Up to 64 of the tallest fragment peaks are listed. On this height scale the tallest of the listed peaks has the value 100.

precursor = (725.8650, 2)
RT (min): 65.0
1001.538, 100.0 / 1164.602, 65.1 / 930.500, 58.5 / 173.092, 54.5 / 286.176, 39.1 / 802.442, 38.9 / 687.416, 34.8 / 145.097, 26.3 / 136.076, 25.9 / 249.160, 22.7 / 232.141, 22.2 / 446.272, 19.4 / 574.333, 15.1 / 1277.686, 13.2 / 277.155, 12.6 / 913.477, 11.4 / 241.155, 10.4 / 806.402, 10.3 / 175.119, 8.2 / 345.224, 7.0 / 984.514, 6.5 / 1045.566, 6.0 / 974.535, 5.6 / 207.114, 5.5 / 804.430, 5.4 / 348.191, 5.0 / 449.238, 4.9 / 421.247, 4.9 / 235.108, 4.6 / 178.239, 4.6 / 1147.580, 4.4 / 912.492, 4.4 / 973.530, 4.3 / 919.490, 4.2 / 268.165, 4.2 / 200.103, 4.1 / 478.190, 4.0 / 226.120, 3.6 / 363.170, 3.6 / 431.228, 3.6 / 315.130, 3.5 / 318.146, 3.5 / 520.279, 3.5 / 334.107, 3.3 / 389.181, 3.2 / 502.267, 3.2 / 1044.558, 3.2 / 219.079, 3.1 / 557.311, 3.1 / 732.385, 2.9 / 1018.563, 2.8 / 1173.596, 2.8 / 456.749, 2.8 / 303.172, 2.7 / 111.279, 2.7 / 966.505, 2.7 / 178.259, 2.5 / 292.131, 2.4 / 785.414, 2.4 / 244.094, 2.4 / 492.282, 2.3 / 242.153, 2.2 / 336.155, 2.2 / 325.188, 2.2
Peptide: M[+15.9949]ADVVLPGASFAEK (55%); alternatively another sequence or form (45%)
Precursor neutral mass: 1449.715 Da
Identified fragments:
1001.538, 100.0 (y10-NH3) / 1164.602, 65.1 (none) / 930.500, 58.5 (none) / 173.092, 54.5 (none) / 286.176, 39.1 (none) / 802.442, 38.9 (none) / 687.416, 34.8 (none) / 145.097, 26.3 (none) / 136.076, 25.9 (none) / 249.160, 22.7 (none) / 232.141, 22.2 (none) / 446.272, 19.4 (none) / 574.333, 15.1 (none) / 1277.686, 13.2 (none) / 277.155, 12.6 (none) / 913.477, 11.4 (none) / 241.155, 10.4 (none) / 806.402, 10.3 (y8) / 175.119, 8.2 (none) / 345.224, 7.0 (none) / 984.514, 6.5 (none) / 1045.566, 6.0 (none) / 974.535, 5.6 (none) / 207.114, 5.5 (none) / 804.430, 5.4 (none) / 348.191, 5.0 (none) / 449.238, 4.9 (none) / 421.247, 4.9 (none) / 235.108, 4.6 (none) / 178.239, 4.6 (none) / 1147.580, 4.4 (none) / 912.492, 4.4 (none) / 973.530, 4.3 (none) / 919.490, 4.2 (y9) / 268.165, 4.2 (none) / 200.103, 4.1 (none) / 478.190, 4.0 (none) / 226.120, 3.6 (none) / 363.170, 3.6 (none) / 431.228, 3.6 (none) / 315.130, 3.5 (none) / 318.146, 3.5 (none) / 520.279, 3.5 (none) / 334.107, 3.3 (b3) / 389.181, 3.2 (none) / 502.267, 3.2 (none) / 1044.558, 3.2 (none) / 219.079, 3.1 (b2) / 557.311, 3.1 (none) / 732.385, 2.9 (none) / 1018.563, 2.8 (y10) / 1173.596, 2.8 (none) / 456.749, 2.8 (none) / 303.172, 2.7 (none) / 111.279, 2.7 (none) / 966.505, 2.7 (none) / 178.259, 2.5 (none) / 292.131, 2.4 (none) / 785.414, 2.4 (none) / 244.094, 2.4 (none) / 492.282, 2.3 (none) / 242.153, 2.2 (none) / 336.155, 2.2 (none) / 325.188, 2.2 (none)

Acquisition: The sample material stems from Moorella thermoacetica ATCC 39073. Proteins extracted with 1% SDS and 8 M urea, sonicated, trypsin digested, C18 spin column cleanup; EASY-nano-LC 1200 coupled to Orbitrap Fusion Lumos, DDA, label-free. Recorded for this sample: strain: ATCC 39073. For digestion, trypsin was used. Acquired on Orbitrap Fusion Lumos with HCD.